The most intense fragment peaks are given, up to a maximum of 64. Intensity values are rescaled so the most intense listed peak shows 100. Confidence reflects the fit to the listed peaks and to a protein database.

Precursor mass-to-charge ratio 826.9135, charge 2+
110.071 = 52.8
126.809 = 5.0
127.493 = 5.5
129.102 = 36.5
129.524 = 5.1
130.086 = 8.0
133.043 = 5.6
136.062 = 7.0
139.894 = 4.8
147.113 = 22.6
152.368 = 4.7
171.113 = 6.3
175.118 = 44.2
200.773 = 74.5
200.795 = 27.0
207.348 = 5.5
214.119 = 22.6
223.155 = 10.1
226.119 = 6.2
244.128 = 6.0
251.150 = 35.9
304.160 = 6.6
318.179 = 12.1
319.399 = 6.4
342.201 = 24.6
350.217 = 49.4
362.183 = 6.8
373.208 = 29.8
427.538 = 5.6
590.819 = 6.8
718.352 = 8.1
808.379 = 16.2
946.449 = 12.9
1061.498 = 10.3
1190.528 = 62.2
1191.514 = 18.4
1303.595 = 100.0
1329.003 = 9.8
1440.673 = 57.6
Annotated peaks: 175.118 y1 | 946.449 y8 | 1061.498 y9 | 1190.528 y10 | 1303.595 y11 | 1440.673 y12 | 350.217 b3 | 223.155 internal LH-CO | 251.150 internal LH | 110.071 H immonium
Likeliest peptide: VLHLEDNNLSEVDR
Confidence: good, 90%
Elemental formula: C69H113N21O26 | Matched intensity: 52% | Neutral mass: 1651.812 Da | Residues whose order the peaks leave open: V1-L2, N7-D13

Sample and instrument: This one is from Apis mellifera. Proteins were subjected to digestion with trypsin. The peptides were measured on Q Exactive.